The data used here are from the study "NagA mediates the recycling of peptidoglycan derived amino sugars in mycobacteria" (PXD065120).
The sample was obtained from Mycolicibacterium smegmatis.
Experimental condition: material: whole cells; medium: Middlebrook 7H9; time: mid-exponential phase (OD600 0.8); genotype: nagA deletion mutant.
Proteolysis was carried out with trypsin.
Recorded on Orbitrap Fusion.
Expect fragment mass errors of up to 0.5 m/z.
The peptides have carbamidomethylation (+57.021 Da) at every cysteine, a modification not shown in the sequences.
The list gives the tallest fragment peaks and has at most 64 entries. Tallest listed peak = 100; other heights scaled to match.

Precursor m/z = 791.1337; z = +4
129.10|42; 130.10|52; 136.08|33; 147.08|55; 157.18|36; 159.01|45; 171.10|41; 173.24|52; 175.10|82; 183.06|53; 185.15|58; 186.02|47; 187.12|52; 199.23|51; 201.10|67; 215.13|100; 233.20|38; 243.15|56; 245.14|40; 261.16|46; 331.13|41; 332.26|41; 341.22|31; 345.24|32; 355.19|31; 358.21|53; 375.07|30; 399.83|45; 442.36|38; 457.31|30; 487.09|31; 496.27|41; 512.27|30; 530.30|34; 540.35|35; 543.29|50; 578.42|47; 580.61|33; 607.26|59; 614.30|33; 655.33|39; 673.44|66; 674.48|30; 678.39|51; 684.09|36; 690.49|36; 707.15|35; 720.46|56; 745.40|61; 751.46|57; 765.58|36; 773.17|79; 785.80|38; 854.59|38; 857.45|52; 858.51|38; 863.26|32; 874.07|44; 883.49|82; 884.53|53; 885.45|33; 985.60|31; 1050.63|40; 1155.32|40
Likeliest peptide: IEDLM[Oxidation]SDELGKADELMAEAVQHLFQAGGK [0.60]; else IEDLMSDELGKADELM[Oxidation]AEAVQHLFQAGGK [0.40]
Positional isomers that this scan does not fully resolve.
Fragment ions, taking the likeliest candidate: y1-H2O = 129.10, y1 = 147.08, a2 = 215.13, b2 = 243.15, y3 = 261.16, y4 = 332.26, b3 = 358.21, y6 = 607.26, y7 = 720.46, y8 = 857.45, y9 = 985.60, y20^2 = 1050.63